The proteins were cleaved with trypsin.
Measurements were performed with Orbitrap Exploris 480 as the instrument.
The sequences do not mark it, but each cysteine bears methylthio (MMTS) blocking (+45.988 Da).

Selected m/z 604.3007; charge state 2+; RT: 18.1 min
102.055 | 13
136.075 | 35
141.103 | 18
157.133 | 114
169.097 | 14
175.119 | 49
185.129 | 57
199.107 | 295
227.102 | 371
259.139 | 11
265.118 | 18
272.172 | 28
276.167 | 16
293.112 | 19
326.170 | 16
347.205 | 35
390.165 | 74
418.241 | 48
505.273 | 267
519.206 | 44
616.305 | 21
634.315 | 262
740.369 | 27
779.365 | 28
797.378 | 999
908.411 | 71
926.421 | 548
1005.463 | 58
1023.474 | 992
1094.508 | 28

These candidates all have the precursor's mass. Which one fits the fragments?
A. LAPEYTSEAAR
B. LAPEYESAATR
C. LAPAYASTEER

LAPEYESAATR (B).

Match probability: 0.99
Fragment ions: 797.378 y7; 1023.474 y9; 926.421 y8; 227.102 int(PE); 199.107 int(PE-CO); 505.273 y5; 634.315 y6; 157.133 a2; 390.165 int(PEY); 908.411 y8-H2O; 1005.463 y9-H2O; 185.129 b2; 175.119 y1; 418.241 y4; 519.206 int(PEYE); 347.205 y3; 136.075 immonium Y; 1094.508 y10; 779.365 y7-H2O; 616.305 y6-H2O; 293.112 int(EY); 265.118 int(EY-CO); 141.103 int(AP-CO); 276.167 y2; 169.097 int(AP); 102.055 immonium E; 259.139 y2-NH3